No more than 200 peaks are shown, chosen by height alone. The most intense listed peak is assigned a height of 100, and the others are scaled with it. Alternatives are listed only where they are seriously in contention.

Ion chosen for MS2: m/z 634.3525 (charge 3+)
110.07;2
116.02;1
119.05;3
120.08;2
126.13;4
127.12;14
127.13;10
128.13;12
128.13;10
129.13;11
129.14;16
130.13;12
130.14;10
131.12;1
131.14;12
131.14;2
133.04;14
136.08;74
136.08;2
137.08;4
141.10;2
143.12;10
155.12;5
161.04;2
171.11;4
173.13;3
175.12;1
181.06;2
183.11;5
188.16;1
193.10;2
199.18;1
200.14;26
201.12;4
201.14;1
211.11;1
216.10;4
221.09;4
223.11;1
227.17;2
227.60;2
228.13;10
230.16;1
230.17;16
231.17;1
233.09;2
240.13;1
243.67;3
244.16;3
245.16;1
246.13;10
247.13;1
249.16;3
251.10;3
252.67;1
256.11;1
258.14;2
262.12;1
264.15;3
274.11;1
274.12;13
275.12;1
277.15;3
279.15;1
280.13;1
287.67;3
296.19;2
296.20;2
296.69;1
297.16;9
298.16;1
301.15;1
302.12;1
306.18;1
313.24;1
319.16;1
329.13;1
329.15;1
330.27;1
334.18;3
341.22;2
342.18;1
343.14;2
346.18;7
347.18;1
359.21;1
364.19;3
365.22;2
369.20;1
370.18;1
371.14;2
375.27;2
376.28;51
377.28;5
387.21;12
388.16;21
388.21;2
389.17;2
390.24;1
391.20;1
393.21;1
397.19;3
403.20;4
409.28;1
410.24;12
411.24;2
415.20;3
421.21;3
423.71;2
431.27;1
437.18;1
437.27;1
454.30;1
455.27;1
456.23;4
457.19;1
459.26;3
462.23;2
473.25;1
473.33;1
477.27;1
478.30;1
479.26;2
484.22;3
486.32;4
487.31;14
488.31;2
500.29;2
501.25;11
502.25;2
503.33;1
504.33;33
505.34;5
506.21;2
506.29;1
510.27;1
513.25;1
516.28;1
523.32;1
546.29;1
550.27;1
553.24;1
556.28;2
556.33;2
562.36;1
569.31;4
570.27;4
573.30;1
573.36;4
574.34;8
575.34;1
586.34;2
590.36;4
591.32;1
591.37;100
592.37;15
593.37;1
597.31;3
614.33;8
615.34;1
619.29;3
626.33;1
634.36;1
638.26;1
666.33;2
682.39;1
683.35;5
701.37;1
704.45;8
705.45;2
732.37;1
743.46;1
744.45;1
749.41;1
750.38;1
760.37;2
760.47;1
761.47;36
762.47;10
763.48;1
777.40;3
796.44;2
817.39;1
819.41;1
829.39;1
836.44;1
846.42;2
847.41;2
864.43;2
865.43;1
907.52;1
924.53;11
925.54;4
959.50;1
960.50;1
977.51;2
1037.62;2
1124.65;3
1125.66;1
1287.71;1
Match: NLC(cam)LLYSLYGISQK(tmt)
Match confidence: firm
Also possible: -
Modifications: carbamidomethylation on C3 and a TMT 6/10/11-plex tag on K14
Molecular formula: C84[13C]4H142N19[15N]O24S
Monoisotopic mass: 1900.0331 Da
Cleavages seen: 12 of 13
Measured neutral mass: 1900.036 Da
Assignments: 376.28 -> y1; 504.33 -> y2; 252.67 -> y2++; 591.37 -> y3; 296.19 -> y3++; 704.45 -> y4; 761.47 -> y5; 924.53 -> y6; 1037.62 -> y7; 1124.65 -> y8; 1287.71 -> y9; 228.13 -> b2; 388.16 -> b3; 501.25 -> b4; 614.33 -> b5; 777.40 -> b6; 864.43 -> b7; 977.51 -> b8; 486.32 -> y2-H2O; 487.31 -> y2-NH3; 244.16 -> y2-NH3++; 573.36 -> y3-H2O; 574.34 -> y3-NH3; 287.67 -> y3-NH3++; 743.46 -> y5-H2O; 744.45 -> y5-NH3; 907.52 -> y6-NH3; 211.11 -> b2-NH3; 371.14 -> b3-NH3; 484.22 -> b4-NH3; 597.31 -> b5-NH3; 760.37 -> b6-NH3; 846.42 -> b7-H2O; 847.41 -> b7-NH3; 959.50 -> b8-H2O; 200.14 -> a2; 473.25 -> a4; 586.34 -> a5; 749.41 -> a6; 836.44 -> a7; 143.12 -> GI-CO internal; 171.11 -> GI internal; 173.13 -> SL-CO internal; 183.11 -> SL-H2O internal; 193.10 -> YG-CO internal; 199.18 -> LL-CO internal; 201.12 -> SL internal; 216.10 -> SQ internal; 221.09 -> YG internal; 223.11 -> YS-CO internal; 227.17 -> LL internal; 233.09 -> YS-H2O internal; 240.13 -> GIS-H2O internal; 246.13 -> LC(cam)-CO internal; 249.16 -> LY-CO internal; 251.10 -> YS internal; 258.14 -> GIS internal; 274.12 -> LC(cam) internal; 277.15 -> LY internal; 334.18 -> LYG internal; 346.18 -> LYS-H2O internal; 364.19 -> LYS internal; 387.21 -> LC(cam)L internal; 390.24 -> LLY internal; 421.21 -> SLYG internal; 477.27 -> LLYS internal; 500.29 -> LC(cam)LL internal; 550.27 -> C(cam)LLY internal; 133.04 -> imm C(cam); 136.08 -> imm Y; 230.17 -> cleaved tag; 126.13 -> tag reporter; 127.12 -> tag reporter; 127.13 -> tag reporter; 128.13 -> tag reporter; 128.13 -> tag reporter; 129.13 -> tag reporter; 129.14 -> tag reporter; 130.13 -> tag reporter; 130.14 -> tag reporter; 131.14 -> tag reporter; 131.14 -> tag reporter; 137.08 -> imm Y 13C; 201.14 -> a2 13C; 231.17 -> cleaved tag 13C; 247.13 -> LC(cam)-CO internal 13C; 275.12 -> LC(cam) internal 13C; 296.69 -> y3++ 13C; 347.18 -> LYS-H2O internal 13C; 377.28 -> y1 13C; 388.21 -> LC(cam)L internal 13C; 389.17 -> b3 13C; 488.31 -> y2-NH3 13C; 502.25 -> b4 13C; 505.34 -> y2 13C; 575.34 -> y3-NH3 13C; 592.37 -> y3 13C; 593.37 -> y3 13C2; 615.34 -> b5 13C; 705.45 -> y4 13C; 762.47 -> y5 13C; 763.48 -> y5 13C2; 865.43 -> b7 13C; 925.54 -> y6 13C; 1125.66 -> y8 13C

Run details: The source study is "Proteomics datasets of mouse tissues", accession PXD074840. The specimen is from Mus musculus. Sample conditions: strain: C57BL/6N; sex: male and female mixed in TMT set. Protease for the digest: trypsin. Spectra were recorded on Orbitrap Exploris 240 using HCD fragmentation.